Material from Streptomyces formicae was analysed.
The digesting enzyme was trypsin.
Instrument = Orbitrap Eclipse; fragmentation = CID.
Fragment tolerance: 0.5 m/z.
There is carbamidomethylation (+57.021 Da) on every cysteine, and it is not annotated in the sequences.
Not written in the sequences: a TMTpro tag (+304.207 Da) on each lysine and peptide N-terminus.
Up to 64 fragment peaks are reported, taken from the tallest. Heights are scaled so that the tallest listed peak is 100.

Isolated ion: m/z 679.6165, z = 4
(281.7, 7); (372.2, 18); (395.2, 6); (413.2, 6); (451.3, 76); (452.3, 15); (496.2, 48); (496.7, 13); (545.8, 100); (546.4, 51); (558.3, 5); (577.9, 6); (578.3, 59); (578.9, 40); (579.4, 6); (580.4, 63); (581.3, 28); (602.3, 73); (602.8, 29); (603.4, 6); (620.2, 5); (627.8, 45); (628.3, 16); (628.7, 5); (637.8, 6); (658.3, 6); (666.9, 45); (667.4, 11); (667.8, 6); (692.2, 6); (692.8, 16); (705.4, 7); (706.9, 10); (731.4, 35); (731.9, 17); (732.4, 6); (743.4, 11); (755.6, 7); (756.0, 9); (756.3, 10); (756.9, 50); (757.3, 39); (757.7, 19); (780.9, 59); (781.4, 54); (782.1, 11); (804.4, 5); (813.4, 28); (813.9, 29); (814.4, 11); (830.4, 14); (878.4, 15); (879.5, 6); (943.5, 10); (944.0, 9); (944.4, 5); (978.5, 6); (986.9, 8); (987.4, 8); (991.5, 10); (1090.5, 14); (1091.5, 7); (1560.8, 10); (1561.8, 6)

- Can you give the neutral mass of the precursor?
  First m/z − 1.00728, then × 4: 2714.437 Da.

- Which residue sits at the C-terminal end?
  It is lysine (K).

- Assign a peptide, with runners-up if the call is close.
  * SEVEELVLEEVPDISYEK [0.99]

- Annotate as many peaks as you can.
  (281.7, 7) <?>; (372.2, 18) <y3^2>; (395.2, 6) <?>; (413.2, 6) <?>; (451.3, 76) <y1>; (452.3, 15) <y1+i>; (496.2, 48) <b6^2>; (496.7, 13) <?>; (545.8, 100) <b7^2>; (546.4, 51) <?>; (558.3, 5) <?>; (577.9, 6) <?>; (578.3, 59) <y7^2>; (578.9, 40) <?>; (579.4, 6) <?>; (580.4, 63) <y2>; (581.3, 28) <y2+i>; (602.3, 73) <b3-H2O or b8^2>; (602.8, 29) <?>; (603.4, 6) <?>; (620.2, 5) <b3>; (627.8, 45) <y8^2>; (628.3, 16) <?>; (628.7, 5) <?>; (637.8, 6) <?>; (658.3, 6) <?>; (666.9, 45) <b9^2>; (667.4, 11) <?>; (667.8, 6) <?>; (692.2, 6) <?>; (692.8, 16) <y9^2>; (705.4, 7) <?>; (706.9, 10) <?>; (731.4, 35) <b10^2>; (731.9, 17) <?>; (732.4, 6) <?>; (743.4, 11) <y3>; (755.6, 7) <?>; (756.0, 9) <?>; (756.3, 10) <?>; (756.9, 50) <y10^2>; (757.3, 39) <?>; (757.7, 19) <?>; (780.9, 59) <b11^2>; (781.4, 54) <?>; (782.1, 11) <?>; (804.4, 5) <y11-H2O^2>; (813.4, 28) <?>; (813.9, 29) <y11^2>; (814.4, 11) <?>; (830.4, 14) <y4>; (878.4, 15) <b5>; (879.5, 6) <b5+i>; (943.5, 10) <?>; (944.0, 9) <b14^2>; (944.4, 5) <?>; (978.5, 6) <?>; (986.9, 8) <b15^2>; (987.4, 8) <?>; (991.5, 10) <b6>; (1090.5, 14) <b7>; (1091.5, 7) <b7+i>; (1560.8, 10) <b11>; (1561.8, 6) <b11+i>

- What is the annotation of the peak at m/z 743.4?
  The ion observed at m/z 743.4 is y3. It represents the last 3 residues (YEK), charge 1+.